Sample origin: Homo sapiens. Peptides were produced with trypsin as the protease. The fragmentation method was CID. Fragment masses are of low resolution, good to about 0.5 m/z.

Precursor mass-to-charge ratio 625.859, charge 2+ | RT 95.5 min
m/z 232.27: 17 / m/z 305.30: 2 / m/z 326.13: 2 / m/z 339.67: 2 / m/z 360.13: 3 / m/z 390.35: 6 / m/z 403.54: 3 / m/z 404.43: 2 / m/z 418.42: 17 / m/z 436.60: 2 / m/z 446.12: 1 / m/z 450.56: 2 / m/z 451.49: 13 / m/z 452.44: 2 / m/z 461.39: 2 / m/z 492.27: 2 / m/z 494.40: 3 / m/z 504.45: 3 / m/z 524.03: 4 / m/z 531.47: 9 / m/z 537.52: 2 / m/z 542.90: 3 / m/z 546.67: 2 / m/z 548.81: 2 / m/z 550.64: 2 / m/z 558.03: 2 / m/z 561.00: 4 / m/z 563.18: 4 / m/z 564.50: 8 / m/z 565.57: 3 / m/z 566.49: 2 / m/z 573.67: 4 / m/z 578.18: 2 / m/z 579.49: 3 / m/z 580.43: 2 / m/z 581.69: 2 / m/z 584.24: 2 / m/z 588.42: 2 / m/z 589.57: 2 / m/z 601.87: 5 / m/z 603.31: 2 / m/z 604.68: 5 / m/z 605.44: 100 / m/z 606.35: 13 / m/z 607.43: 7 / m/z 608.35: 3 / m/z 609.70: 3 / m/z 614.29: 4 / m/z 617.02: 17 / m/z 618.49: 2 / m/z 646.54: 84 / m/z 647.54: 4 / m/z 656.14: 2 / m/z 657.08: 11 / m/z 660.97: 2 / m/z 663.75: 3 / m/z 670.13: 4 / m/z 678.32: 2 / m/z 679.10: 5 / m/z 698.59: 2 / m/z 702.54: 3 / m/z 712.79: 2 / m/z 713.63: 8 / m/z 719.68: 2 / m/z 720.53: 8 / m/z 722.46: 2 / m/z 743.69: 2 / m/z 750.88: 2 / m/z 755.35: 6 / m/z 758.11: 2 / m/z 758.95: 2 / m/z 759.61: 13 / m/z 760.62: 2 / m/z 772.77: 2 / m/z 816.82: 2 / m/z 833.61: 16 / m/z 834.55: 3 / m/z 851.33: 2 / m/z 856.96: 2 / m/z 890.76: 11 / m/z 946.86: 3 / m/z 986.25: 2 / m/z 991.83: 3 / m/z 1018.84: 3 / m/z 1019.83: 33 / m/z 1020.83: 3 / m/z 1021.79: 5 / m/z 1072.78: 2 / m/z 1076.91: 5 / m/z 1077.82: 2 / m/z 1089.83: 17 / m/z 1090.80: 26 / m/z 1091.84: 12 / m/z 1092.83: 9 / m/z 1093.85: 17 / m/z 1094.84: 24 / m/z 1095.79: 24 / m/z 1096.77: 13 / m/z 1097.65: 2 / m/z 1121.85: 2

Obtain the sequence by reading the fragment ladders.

At charge 2+, a precursor m/z of 625.859 gives a neutral mass of 1249.703 Da.

From a start of water plus a proton (19.018), the y ions read from the C-terminal end:
y2 232.27: +213.25 = a gap, perhaps G + R, or N + V
y4 492.27: +260.00 = a gap, perhaps E + M, or F + L/I, or L/I + M(+15.99), or P + Y
y5 605.44: +113.17 = L/I
y6 720.53: +115.09 = D
y7 833.61: +113.08 = L/I
The gap from the last y ion to the whole peptide (MH+) is 417.10, which corresponds to L/I with the terminal +304.21

In the b series, reading runs from the N-terminus and begins at a proton (1.007):
b1 418.42: +417.41 = L/I with the terminal +304.21
b2 531.47: +113.05 = L/I
b3 646.54: +115.07 = D
b4 759.61: +113.07 = L/I
b5 890.76: +131.15 = M
b6 1019.83: +129.07 = E
What remains between the final b ion and the whole peptide (MH+, less water)? 212.87 = a gap, perhaps G + R, or N + V

That gives [TMTpro]-LLDLME<213.25>; these steps do not settle the rest. Any L could be I.

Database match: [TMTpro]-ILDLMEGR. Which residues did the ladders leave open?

The gap of 213.25 is GR, calculated 213.123.
The whole peptide comes to 1249.702 Da, against 1249.703 measured.

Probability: 99%
Peak identities: 605.44 (y5) | 646.54 (b3) | 1019.83 (b6) | 418.42 (b1) | 232.27 (y2) | 617.02 (precursor-H2O++) | 833.61 (y7) | 606.35 (y5 iso1) | 759.61 (b4) | 890.76 (b5) | 531.47 (b2) | 720.53 (y6) | 390.35 (a1) | 647.54 (b3 iso1) | 1020.83 (b6 iso1) | 834.55 (y7 iso1) | 492.27 (y4) | 760.62 (b4 iso1)